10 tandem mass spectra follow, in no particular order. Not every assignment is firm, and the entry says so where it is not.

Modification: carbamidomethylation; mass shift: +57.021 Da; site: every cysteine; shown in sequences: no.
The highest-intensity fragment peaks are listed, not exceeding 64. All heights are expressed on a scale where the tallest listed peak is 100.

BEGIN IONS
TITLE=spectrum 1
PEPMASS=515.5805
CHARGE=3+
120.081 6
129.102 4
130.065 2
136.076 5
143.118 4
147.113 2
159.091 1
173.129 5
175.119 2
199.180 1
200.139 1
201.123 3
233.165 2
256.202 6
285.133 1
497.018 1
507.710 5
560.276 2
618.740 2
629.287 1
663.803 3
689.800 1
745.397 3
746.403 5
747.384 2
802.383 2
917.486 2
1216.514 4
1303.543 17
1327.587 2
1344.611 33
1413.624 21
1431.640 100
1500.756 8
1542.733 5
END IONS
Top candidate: unknown

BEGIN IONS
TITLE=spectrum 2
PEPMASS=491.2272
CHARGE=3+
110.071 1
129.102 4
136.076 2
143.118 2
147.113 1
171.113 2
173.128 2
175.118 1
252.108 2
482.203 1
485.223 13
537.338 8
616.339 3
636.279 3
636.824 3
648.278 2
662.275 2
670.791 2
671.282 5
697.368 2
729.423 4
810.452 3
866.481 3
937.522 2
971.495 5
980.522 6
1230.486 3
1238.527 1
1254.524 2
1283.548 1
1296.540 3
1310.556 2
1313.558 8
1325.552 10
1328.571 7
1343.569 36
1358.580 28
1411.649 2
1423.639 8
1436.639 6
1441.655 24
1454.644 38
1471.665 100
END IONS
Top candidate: unassigned

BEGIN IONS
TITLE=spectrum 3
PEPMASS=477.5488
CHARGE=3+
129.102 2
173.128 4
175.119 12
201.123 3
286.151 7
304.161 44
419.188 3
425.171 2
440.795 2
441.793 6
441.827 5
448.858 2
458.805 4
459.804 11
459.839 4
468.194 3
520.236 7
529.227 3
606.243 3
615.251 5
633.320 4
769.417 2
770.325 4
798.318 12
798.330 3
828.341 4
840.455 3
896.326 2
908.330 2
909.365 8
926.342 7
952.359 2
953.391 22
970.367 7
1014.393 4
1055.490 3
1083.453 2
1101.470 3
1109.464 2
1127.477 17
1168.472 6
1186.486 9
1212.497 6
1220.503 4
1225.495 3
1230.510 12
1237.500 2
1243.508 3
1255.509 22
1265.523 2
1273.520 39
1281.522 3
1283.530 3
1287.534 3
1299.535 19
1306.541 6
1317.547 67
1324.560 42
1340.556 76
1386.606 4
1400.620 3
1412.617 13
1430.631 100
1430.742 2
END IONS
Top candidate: ISELTSELTDER with a calcium ion in place of two protons (+37.947 Da) (unlocalised)
Match probability: 0.90
Fragment assignments:
  173.13 a2
  175.12 y1
  201.12 b2
  286.15 y2-H2O
  304.16 y2
  419.19 y3
  520.24 y4
  633.32 y5
  770.33 a7
  798.32 b7
  1083.45 y9-H2O
  1101.47 y9
  1109.46 b10-H2O
  1127.48 b10
  1212.50 y10-H2O
  1230.51 y10
  1299.54 y11-H2O
  1317.55 y11
  1430.63 precursor

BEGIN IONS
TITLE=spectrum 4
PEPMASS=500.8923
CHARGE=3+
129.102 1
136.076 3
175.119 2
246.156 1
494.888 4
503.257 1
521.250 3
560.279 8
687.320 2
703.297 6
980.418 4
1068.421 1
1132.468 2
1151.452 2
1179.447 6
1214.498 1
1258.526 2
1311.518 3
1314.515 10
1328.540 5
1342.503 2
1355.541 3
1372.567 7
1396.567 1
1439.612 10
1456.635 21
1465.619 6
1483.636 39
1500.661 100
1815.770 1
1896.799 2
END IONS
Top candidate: KNFYFLEMNTR + a calcium ion in place of two protons (+37.947 Da) (site open)
Match probability: 0.40
Also possible: other (0.60)
Fragment assignments:
  136.08 Imm-Y
  175.12 y1
  494.89 precursor-H2O^3+
  521.25 y4
  980.42 b7
  1258.53 y9
  1355.54 y10-NH3
  1372.57 y10
  1500.66 precursor

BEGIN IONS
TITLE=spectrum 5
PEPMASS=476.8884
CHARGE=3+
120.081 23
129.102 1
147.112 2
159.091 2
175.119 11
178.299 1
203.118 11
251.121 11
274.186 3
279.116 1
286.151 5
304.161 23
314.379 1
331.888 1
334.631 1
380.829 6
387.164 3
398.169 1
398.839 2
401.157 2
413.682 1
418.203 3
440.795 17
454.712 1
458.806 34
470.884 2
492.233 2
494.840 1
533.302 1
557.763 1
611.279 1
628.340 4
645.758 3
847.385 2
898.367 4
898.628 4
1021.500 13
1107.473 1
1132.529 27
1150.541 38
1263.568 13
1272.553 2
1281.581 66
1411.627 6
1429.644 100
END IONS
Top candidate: FMELLEPLNER + a calcium ion in place of two protons (+37.947 Da) (site open)
Match probability: 0.90
Fragment assignments:
  120.08 Imm-F
  175.12 y1
  251.12 a2
  279.12 b2
  286.15 y2-H2O
  304.16 y2
  398.17 y6^2+
  418.20 y3
  454.71 y7^2+
  470.88 precursor-H2O^3+
  628.34 y5
  898.37 b7
  1021.50 y8
  1107.47 b9-H2O
  1132.53 y9-H2O
  1150.54 y9
  1263.57 y10-H2O
  1281.58 y10

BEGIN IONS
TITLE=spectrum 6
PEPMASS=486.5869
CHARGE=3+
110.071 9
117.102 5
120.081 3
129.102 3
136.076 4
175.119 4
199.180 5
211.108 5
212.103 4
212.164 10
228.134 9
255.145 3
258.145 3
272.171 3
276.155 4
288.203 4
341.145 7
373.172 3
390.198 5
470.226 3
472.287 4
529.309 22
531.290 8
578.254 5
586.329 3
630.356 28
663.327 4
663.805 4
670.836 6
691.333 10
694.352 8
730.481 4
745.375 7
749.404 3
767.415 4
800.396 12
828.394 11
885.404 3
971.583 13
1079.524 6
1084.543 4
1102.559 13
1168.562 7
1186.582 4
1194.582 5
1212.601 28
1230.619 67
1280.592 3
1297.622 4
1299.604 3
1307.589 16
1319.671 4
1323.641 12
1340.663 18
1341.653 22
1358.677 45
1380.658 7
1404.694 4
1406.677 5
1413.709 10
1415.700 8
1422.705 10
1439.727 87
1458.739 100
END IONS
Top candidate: VQQAELHTGSLPR and a sodium ion in place of a proton (+21.982 Da), position not fixed by the fragments
Match probability: 0.90
Fragment assignments:
  110.07 Imm-H
  175.12 y1
  211.11 b2-NH3
  228.13 b2
  255.15 y2-NH3
  258.15 int. GSL
  272.17 y2
  472.29 y4
  529.31 y5
  578.25 b5
  630.36 y6
  670.84 y12-H2O^2+
  691.33 b6
  749.40 y7-H2O
  767.42 y7
  800.40 a7
  828.39 b7
  1084.54 y10-H2O
  1102.56 y10
  1168.56 b11-H2O
  1186.58 b11
  1212.60 y11-H2O
  1230.62 y11
  1340.66 y12-H2O
  1341.65 y12-NH3
  1358.68 y12

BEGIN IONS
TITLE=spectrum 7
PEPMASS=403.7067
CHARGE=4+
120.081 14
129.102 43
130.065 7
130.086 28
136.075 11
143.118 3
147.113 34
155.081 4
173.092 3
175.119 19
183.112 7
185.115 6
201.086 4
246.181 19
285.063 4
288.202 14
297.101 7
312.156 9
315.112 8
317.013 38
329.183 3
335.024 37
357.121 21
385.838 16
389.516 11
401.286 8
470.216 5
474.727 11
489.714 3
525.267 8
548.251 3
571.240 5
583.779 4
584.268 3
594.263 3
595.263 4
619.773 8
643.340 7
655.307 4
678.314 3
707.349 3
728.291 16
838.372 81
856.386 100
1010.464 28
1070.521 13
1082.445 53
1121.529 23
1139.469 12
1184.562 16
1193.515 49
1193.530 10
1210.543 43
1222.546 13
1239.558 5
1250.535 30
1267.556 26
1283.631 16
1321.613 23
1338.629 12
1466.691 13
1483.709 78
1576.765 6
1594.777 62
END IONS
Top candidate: no peptide assigned

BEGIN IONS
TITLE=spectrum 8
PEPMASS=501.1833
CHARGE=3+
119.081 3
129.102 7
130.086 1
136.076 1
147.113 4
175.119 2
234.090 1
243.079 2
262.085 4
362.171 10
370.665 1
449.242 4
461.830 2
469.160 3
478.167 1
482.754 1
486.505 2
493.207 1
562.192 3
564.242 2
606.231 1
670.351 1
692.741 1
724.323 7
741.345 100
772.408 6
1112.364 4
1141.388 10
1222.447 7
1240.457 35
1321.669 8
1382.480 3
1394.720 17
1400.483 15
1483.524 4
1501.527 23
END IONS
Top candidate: TCVADESHAGCEK plus a calcium ion in place of two protons (+37.947 Da), site not determined
Match probability: 0.90
Fragment assignments:
  129.10 y1-H2O
  130.09 y1-NH3
  147.11 y1
  234.09 a2
  262.09 b2
  469.16 y8-H2O^2+
  478.17 y8^2+
  493.21 y4
  562.19 y10-H2O^2+
  564.24 y5
  1141.39 y10
  1222.45 y11-H2O
  1240.46 y11
  1382.48 y12-H2O
  1400.48 y12
  1501.53 precursor

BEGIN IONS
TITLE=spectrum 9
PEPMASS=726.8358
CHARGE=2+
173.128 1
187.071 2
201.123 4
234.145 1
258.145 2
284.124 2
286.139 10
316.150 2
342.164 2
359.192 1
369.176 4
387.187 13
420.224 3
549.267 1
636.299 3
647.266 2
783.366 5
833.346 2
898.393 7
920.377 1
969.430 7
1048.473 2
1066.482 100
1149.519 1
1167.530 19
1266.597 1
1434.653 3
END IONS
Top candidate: ADVTLTGAGNPVGDK, carrying a calcium ion in place of two protons (+37.947 Da) at an undetermined site
Match probability: 0.35
Also possible: ADVLTTGAGNPVGDK and a calcium ion in place of two protons (+37.947 Da), position not fixed by the fragments (0.05); other (0.60)
The order of two neighbouring residues is in doubt.
Fragment assignments (top candidate):
  173.13 int. VT-CO
  187.07 b2
  201.12 int. VT
  258.15 a3
  286.14 b3
  316.15 int. DVT
  359.19 a4
  369.18 b4-H2O
  387.19 b4
  1048.47 y11-H2O
  1066.48 y11
  1149.52 y12-H2O
  1167.53 y12
  1266.60 y13

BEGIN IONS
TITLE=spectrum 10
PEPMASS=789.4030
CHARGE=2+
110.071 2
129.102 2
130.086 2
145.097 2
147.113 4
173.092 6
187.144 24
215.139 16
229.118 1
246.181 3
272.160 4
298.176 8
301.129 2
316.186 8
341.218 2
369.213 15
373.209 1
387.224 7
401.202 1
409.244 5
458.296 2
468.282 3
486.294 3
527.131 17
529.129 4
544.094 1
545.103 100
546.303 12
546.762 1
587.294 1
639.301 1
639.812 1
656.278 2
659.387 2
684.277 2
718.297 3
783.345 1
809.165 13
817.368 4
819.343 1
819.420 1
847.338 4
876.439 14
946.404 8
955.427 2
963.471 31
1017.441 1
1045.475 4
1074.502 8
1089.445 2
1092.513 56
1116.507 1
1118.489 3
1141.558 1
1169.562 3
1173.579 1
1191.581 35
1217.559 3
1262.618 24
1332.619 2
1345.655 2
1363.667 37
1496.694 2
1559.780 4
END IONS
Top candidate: TLTAVESGCIHYVK
Match probability: 0.99
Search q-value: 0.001
Order not fixed by the main ion series: T1-L2
Fragment assignments:
  110.07 Imm-H
  129.10 y1-H2O
  130.09 y1-NH3
  145.10 int. TA-CO
  147.11 y1
  173.09 int. TA
  187.14 a2
  215.14 b2
  229.12 int. VE
  246.18 y2
  272.16 int. TAV
  298.18 b3-H2O
  301.13 int. HY
  316.19 b3
  369.21 b4-H2O
  387.22 b4
  401.20 int. TAVE
  409.24 y3
  458.30 a5
  468.28 b5-H2O
  486.29 b5
  546.30 y4
  546.76 y9^2+
  587.29 y10-H2O^2+
  659.39 y5
  819.42 y6
  876.44 y7
  963.47 y8
  1074.50 y9-H2O
  1092.51 y9
  1169.56 b11
  1173.58 y10-H2O
  1191.58 y10
  1262.62 y11
  1332.62 b12
  1345.66 y12-H2O
  1363.67 y12

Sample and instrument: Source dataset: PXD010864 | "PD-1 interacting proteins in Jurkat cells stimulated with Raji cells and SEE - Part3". The sample originates from Homo sapiens. enzyme=trypsin. What were the spectra measured on? Orbitrap Fusion Lumos. Processing: isotope clusters collapsed and converted to charge 1; other peaks left as measured.